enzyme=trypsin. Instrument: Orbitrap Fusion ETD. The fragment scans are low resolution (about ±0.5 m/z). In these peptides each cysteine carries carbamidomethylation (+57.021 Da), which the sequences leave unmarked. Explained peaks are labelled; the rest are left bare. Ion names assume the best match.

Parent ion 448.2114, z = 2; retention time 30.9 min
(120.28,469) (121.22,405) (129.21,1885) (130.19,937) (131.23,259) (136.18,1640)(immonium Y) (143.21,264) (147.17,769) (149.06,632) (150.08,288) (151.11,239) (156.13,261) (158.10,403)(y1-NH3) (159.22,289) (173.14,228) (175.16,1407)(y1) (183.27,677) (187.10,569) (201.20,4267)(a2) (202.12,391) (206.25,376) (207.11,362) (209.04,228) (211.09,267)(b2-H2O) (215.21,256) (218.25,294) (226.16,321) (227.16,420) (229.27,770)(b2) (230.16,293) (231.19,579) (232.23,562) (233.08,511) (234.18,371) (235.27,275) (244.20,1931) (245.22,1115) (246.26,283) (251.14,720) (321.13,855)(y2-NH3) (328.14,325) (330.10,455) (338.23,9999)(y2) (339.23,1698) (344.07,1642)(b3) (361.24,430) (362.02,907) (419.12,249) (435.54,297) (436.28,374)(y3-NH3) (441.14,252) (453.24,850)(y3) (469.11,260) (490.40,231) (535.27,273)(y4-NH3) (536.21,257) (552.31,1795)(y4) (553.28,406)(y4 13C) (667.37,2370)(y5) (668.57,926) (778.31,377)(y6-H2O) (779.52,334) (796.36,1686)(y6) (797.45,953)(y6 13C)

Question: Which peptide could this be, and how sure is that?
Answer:
- VEDVDYR | 99%